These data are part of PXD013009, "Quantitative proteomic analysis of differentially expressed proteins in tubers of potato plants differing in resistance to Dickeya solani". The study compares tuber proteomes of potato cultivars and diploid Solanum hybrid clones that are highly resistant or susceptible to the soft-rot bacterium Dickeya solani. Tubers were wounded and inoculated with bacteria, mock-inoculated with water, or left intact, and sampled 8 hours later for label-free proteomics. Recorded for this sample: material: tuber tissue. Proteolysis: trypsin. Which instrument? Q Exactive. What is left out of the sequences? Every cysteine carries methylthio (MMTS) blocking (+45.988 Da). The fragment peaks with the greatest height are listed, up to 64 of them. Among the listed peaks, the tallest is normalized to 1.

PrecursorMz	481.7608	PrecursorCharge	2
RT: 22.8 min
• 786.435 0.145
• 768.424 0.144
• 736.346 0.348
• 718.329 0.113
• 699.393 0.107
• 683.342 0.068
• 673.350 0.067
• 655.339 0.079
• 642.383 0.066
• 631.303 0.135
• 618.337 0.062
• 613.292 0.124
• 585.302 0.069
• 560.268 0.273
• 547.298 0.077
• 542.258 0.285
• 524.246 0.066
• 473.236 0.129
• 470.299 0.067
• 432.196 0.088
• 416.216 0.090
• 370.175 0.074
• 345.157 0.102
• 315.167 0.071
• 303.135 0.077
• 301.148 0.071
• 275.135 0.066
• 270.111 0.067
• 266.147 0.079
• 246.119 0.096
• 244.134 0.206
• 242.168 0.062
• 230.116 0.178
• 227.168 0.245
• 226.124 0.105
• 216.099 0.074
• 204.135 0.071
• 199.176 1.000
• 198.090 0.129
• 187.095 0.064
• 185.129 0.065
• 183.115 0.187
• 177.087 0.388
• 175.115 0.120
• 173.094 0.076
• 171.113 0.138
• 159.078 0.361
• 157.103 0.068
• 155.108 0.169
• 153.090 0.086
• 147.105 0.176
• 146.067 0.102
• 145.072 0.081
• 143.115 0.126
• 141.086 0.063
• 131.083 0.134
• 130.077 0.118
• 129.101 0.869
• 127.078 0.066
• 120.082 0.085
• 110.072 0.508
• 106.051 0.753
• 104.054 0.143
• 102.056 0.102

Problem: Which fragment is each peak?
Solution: y1 106.051 | y2 177.087 | y2-H2O 159.078 | y8 736.346 | b8 786.435 | b8-H2O 768.424 | y8-H2O 718.329 | b7 699.393 | y9-H2O++ 416.216 | y4-H2O 303.135 | int. AGS 216.099 | b4 470.299 | b6 642.383

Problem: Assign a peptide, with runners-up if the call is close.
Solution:
#1 LIKDTAGSAS: 0.99

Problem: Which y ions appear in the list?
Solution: y1, y2 and y8.

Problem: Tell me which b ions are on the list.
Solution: b4, b6, b7 and b8.

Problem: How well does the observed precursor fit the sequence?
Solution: Theory gives m/z 481.7613; the error is then -1.0 ppm.

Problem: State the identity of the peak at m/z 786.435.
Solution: The peak at m/z 786.435 is the ion b8, which here means the first 8 residues (LIKDTAGS), charge 1+.